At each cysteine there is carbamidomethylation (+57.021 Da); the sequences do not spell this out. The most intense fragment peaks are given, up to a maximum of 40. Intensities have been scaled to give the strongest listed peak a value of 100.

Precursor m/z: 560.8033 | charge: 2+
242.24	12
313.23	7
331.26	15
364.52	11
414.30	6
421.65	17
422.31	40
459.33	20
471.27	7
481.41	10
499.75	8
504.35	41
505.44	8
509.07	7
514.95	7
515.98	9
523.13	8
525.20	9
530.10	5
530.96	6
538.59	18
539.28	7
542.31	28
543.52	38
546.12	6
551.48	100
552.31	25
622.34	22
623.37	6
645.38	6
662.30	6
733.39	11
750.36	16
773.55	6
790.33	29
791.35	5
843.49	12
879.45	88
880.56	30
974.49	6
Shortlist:
  LKEQYGAPSK (0.99)
Modifications: none; Molecular formula: C50H81N13O16; Monoisotopic mass: 1119.5924 Da; Precursor error: -0.3 ppm; Cleavages seen: 7 of 9; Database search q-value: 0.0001; Residues whose order the peaks leave open: G6-A7, P8-S9
Matched peaks: b2 242.24 | y3-H2O 313.23 | y3 331.26 | y5 459.33 | a4 471.27 | b4-H2O 481.41 | y9++ 504.35 | p-H2O++ 551.48 | y6 622.34 | y6 13C 623.37 | b5-NH3 645.38 | b5 662.30 | y7-NH3 733.39 | y7 750.36 | b7-NH3 773.55 | b7 790.33 | b7 13C 791.35 | y8 879.45 | y8 13C 880.56 | b9 974.49

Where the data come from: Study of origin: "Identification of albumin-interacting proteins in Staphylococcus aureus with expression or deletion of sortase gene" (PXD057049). The sample is from Staphylococcus aureus. Sample conditions: genotype: srtA deletion; treatment: albumin bait; extract: albumin pull-down. The enzyme used for digestion was trypsin. Instrument = LTQ Orbitrap Elite; fragmentation = CID. Fragments were measured at unit resolution, so match them within 0.5 m/z.